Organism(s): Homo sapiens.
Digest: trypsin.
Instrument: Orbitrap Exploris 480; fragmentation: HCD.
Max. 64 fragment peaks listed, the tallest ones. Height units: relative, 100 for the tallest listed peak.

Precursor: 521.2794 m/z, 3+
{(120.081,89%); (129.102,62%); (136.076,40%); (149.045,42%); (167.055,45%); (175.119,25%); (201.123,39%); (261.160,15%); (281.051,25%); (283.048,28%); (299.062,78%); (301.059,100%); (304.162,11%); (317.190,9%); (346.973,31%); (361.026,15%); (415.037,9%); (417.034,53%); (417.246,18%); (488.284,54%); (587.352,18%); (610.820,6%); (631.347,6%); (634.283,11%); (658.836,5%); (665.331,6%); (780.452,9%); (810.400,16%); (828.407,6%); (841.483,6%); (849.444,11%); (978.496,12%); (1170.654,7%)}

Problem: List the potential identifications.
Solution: EVINKEDFVALER, 0.99

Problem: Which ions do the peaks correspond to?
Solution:
175.12: y1
304.16: y2
417.25: y3
488.28: y4
587.35: y5
849.44: y7
978.50: y8
610.82: y10^2
828.41: b7
658.84: y11-17^2
810.40: b7-18
201.12: a2
120.08: immonium F

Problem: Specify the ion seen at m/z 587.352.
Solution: The ion observed at m/z 587.352 is y5. It represents the last 5 residues (VALER), charge 1+.

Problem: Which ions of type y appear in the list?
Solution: y1, y2, y3, y4, y5, y7, y8 and y10.